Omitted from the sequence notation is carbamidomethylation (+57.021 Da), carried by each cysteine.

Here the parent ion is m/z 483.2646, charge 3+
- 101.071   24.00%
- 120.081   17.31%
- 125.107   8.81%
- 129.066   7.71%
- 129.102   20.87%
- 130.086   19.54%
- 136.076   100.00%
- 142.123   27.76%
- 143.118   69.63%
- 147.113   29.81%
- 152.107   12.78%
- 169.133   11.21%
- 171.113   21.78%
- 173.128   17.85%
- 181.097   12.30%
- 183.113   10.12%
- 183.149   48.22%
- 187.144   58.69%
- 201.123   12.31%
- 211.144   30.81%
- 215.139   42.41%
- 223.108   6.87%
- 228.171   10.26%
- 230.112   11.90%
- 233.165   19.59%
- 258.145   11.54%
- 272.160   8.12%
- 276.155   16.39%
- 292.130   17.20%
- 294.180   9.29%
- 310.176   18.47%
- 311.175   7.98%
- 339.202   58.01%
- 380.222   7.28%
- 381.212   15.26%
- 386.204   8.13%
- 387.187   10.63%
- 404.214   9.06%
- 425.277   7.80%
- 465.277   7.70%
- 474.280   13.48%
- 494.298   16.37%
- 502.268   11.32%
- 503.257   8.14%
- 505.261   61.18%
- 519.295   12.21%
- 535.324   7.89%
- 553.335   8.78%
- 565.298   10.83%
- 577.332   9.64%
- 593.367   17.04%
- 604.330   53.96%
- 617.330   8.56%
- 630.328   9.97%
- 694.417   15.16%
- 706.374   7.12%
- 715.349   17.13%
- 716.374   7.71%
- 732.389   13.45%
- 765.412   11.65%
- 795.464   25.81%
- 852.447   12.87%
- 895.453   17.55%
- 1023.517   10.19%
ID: LTPLQYQVTQEK
Confidence: secure
Mods: none; Formula: C65H106N16O21; Cleavages seen: 9 of 11; From protein: Peptide-methionine (R)-S-oxide reductase (PSYICH_LOCUS863, A0A9P0CBJ6); Residues: 16-27; Residues the ladder does not order: L1-T2, P3-L4
Marked peaks:
ion	m/z
y1	147.113
y2	276.155
y3	404.214
y4	505.261
y5	604.330
y6	732.389
y7	895.453
y8	1023.517
y10++	617.330
b2	215.139
b4	425.277
b5	553.335
y1-H2O	129.102
y1-NH3	130.086
y2-H2O	258.145
y3-H2O	386.204
y3-NH3	387.187
y8-H2O++	503.257
b3-H2O	294.180
b5-H2O	535.324
a2	187.144
int. VT-CO	173.128
int. VT-H2O	183.113
int. PL-CO	183.149
int. VT	201.123
int. PL	211.144
int. TQ	230.112
int. QY	292.130
int. PLQ	339.202
int. PLQY	502.268
int. PLQYQ	630.328
imm Q	101.071
imm Y	136.076
Probable second peptide in the scan: GLTTVIAYK [z=2] - b2 171.113, b3 272.160, y2 310.176, y3 381.212, y4 494.298, y5 593.367, y6 694.417, y7 795.464

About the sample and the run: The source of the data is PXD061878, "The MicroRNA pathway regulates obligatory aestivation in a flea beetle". Species: Psylliodes chrysocephalus. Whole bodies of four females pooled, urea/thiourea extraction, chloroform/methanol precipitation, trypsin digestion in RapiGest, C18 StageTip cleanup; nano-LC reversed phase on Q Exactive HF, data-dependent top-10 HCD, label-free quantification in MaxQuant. Conditions of this sample: material: whole body, adult females (pool of 4). The digest was prepared with trypsin. Frag. method: HCD.